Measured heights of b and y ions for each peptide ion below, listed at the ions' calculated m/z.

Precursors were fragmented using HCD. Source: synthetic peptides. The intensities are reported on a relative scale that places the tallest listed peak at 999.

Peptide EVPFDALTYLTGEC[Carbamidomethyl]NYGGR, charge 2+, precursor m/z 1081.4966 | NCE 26
175.119: 10 <y1>
229.118: 20 <b2>
289.162: 70 <y3>
452.225: 20 <y4>
566.268: 20 <y5>
659.304: 50 <b6>
726.299: 90 <y6>
772.388: 80 <b7>
855.341: 60 <y7>
873.435: 70 <b8>
912.363: 380 <y8>
967.441: 999 <y17^2>
1013.411: 380 <y9>
1036.499: 90 <b9>
1126.495: 310 <y10>
1149.583: 70 <b10>
1250.630: 40 <b11>
1289.558: 230 <y11>
1390.606: 230 <y12>
1503.690: 60 <y13>
1574.727: 20 <y14>
1689.754: 10 <y15>

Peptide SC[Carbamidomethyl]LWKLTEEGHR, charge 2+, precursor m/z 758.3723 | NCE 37
175.119: 430 <y1>
248.070: 999 <b2>
312.178: 40 <y2>
361.154: 380 <b3>
369.199: 320 <y3>
485.259: 60 <y8^2>
498.242: 240 <y4>
547.233: 100 <b4>
578.299: 50 <y9^2>
627.284: 120 <y5>
675.328: 30 <b5>
728.332: 519 <y6>
788.412: 60 <b6>
841.416: 939 <y7>
969.511: 759 <y8>
1018.503: 30 <b8>
1155.591: 440 <y9>
1268.675: 120 <y10>

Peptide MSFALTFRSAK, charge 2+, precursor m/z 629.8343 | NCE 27
147.113: 190 <y1>
218.150: 50 <y2>
219.080: 260 <b2>
305.182: 80 <y3>
366.148: 340 <b3>
411.745: 70 <y7^2>
437.185: 370 <b4>
447.264: 100 <y8^2>
461.283: 100 <y4>
520.798: 839 <y9^2>
550.269: 60 <b5>
564.314: 559 <y10^2>
608.352: 330 <y5>
651.317: 30 <b6>
709.399: 999 <y6>
822.483: 859 <y7>
893.520: 629 <y8>
954.487: 60 <b8>
1040.589: 310 <y9>
1112.556: 200 <b10>
1127.621: 220 <y10>

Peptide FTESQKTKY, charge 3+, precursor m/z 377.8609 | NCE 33
182.081: 999 <y1>
249.123: 140 <b2>
310.176: 599 <y2>
377.708: 150 <y6^2>
411.224: 470 <y3>
492.753: 330 <y8^2>
539.319: 589 <y4>
667.377: 130 <y5>
754.409: 809 <y6>
883.452: 170 <y7>

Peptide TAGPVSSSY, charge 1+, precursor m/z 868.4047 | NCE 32
173.092: 155 <b2>
182.081: 82 <y1>
230.114: 402 <b3>
269.113: 731 <y2>
327.166: 381 <b4>
356.145: 103 <y3>
426.235: 999 <b5>
443.177: 391 <y4>
513.267: 268 <b6>
542.246: 62 <y5>
600.299: 134 <b7>
639.298: 968 <y6>
687.331: 62 <b8>
696.320: 855 <y7>
767.357: 51 <y8>

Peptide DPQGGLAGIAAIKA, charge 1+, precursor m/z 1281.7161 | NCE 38
213.087: 190 <b2>
218.150: 476 <y2>
331.234: 143 <y3>
341.146: 226 <b3>
398.167: 131 <b4>
455.188: 999 <b5>
568.273: 678 <b6>
639.310: 619 <b7>
696.331: 975 <b8>
714.451: 107 <y8>
809.415: 357 <b9>
880.452: 226 <b10>

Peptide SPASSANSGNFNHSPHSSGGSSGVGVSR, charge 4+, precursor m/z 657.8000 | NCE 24
185.092: 300 <b2>
256.129: 200 <b3>
343.161: 100 <b4>
418.241: 250 <y4>
560.577: 100 <b17^3>
574.331: 100 <y6>
656.612: 100 <b21^3>
661.363: 100 <y7>
671.976: 50 <y21^3>
679.326: 50 <y15^2>
704.630: 100 <b23^3>
709.990: 100 <y22^3>
733.669: 200 <y23^3>
737.653: 100 <b24^3>
756.660: 50 <b25^3>
762.680: 500 <y24^3>
791.690: 899 <y25^3>
796.845: 100 <b16^2>
815.369: 999 <y26^3>
862.438: 50 <y10>
1056.442: 100 <b23^2>

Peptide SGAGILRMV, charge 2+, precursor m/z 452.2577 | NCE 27
118.086: 30 <y1>
145.061: 470 <b2>
216.098: 230 <b3>
249.127: 40 <y2>
273.119: 250 <b4>
316.202: 60 <y5^2>
328.198: 30 <b7^2>
344.712: 20 <y6^2>
380.231: 60 <y7^2>
386.203: 100 <b5>
393.718: 20 <b8^2>
405.228: 200 <y3>
518.312: 999 <y4>
631.396: 210 <y5>
655.389: 60 <b7>
688.417: 879 <y6>
759.455: 220 <y7>
786.429: 30 <b8>
816.476: 70 <y8>

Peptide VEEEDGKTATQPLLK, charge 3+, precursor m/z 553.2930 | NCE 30
147.113: 130 <y1>
229.118: 480 <b2>
235.670: 10 <y4^2>
260.197: 130 <y2>
358.161: 50 <b3>
373.281: 20 <y3>
394.177: 10 <b7^2>
470.334: 330 <y4>
500.314: 20 <y9^2>
528.824: 150 <y10^2>
586.338: 170 <y11^2>
598.392: 40 <y5>
602.230: 10 <b5>
650.859: 200 <y12^2>
699.440: 140 <y6>
715.380: 999 <y13^2>
770.477: 160 <y7>
779.902: 859 <y14^2>
871.525: 350 <y8>
999.620: 20 <y9>
1056.641: 40 <y10>
1171.668: 40 <y11>

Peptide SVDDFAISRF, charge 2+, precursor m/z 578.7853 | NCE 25
166.086: 50 <y1>
187.108: 579 <b2>
302.135: 150 <b3>
322.187: 60 <y2>
370.708: 20 <y6^2>
409.219: 370 <y3>
417.162: 150 <b4>
496.246: 30 <b9^2>
522.303: 360 <y4>
564.230: 60 <b5>
593.341: 549 <y5>
635.267: 70 <b6>
740.409: 250 <y6>
748.351: 20 <b7>
855.436: 210 <y7>
970.463: 999 <y8>
991.484: 40 <b9>